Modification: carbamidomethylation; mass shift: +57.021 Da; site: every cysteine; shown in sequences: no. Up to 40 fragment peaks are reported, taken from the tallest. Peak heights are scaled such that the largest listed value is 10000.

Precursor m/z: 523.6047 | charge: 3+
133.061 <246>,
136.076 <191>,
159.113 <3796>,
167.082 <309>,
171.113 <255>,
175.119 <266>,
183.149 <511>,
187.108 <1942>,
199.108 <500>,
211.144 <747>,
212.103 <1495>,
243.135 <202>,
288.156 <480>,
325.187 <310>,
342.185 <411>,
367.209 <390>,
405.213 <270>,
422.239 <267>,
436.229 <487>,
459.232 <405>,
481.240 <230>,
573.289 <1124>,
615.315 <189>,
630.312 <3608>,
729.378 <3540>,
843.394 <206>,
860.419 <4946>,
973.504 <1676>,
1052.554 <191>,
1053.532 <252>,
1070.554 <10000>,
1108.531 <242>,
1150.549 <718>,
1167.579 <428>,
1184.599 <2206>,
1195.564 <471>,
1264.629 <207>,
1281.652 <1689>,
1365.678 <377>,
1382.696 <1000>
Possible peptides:
1. SVTPNPLMVGHNFR 99%
Formula: C69H109N21O19S | Theoretical neutral mass: 1567.7929 Da | Observed mass: 1567.792 Da
Annotation: {"159.113": "a2", "171.113": "internal TP-CO", "175.119": "y1", "183.149": "internal PL-CO", "187.108": "b2", "199.108": "internal TP", "211.144": "internal PL", "212.103": "internal PN", "288.156": "b3", "325.187": "internal NPL", "342.185": "internal PLM", "422.239": "internal PNPL", "436.229": "y3", "481.240": "b5-H2O", "573.289": "y4", "615.315": "b12-H2O^2", "630.312": "y5", "729.378": "y6", "843.394": "y7-NH3", "860.419": "y7", "973.504": "y8", "1053.532": "y9-NH3", "1070.554": "y9", "1167.579": "y10-NH3", "1184.599": "y10", "1264.629": "y11-NH3", "1281.652": "y11", "1365.678": "y12-NH3", "1382.696": "y12"}

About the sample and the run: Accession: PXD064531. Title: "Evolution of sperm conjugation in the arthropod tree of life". Digestion: trypsin. Instrument for these spectra: Orbitrap Fusion Lumos.